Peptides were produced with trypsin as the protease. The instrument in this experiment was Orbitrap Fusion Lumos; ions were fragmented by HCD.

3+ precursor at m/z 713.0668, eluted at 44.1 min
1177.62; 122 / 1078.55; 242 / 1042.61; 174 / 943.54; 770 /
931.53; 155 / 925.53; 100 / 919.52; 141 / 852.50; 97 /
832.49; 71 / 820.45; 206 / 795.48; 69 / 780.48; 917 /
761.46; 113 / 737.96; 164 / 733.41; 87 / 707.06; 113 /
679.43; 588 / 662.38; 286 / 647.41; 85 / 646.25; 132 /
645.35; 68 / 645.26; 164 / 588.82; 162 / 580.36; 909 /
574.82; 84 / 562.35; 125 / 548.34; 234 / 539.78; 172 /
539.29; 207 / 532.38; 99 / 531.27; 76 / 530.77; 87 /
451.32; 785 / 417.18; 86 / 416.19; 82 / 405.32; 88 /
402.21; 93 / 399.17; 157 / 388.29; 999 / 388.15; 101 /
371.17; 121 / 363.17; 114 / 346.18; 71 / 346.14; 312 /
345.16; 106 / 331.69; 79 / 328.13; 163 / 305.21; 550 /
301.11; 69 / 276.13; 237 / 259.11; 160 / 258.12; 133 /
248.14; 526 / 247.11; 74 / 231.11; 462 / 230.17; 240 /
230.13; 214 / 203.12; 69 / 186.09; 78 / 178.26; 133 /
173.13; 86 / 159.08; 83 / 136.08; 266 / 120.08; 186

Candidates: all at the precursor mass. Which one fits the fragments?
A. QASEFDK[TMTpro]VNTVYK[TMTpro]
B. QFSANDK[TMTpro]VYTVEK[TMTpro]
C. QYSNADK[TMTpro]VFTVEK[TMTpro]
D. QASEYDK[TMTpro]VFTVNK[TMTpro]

Option B.

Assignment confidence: 99%
Peak identities: {"imm. F": 120.08, "imm. Y": 136.08, "int SA": 159.08, "a(2)": 248.14, "b(2)-H2O": 258.12, "b(2)-NH3": 259.11, "b(2)": 276.13, "int AND": 301.11, "intact tag": 305.21, "b(3)-H2O": 345.16, "b(3)-NH3": 346.14, "b(3)": 363.17, "int SAND": 388.15, "b(4)-H2O": 416.19, "b(4)-NH3": 417.18, "y(1)": 451.32, "int K[TMTpro]V": 532.38, "b(7)-H2O^2+": 539.29, "b(7)-NH3^2+": 539.78, "int DK[TMTpro]": 548.34, "y(2)-H2O": 562.35, "y(2)": 580.36, "b(8)-H2O^2+": 588.82, "b(6)-H2O": 645.26, "b(6)-NH3": 646.25, "int DK[TMTpro]V": 647.41, "int NDK[TMTpro]": 662.38, "y(3)": 679.43, "parent-H2O^3+": 707.06, "y(7)^2+": 737.96, "y(4)": 780.48, "y(8)^2+": 795.48, "y(9)^2+": 852.50, "y(5)-H2O": 925.53, "y(11)^2+": 931.53, "y(5)": 943.54, "y(6)": 1042.61, "b(7)-NH3": 1078.55, "b(8)-NH3": 1177.62}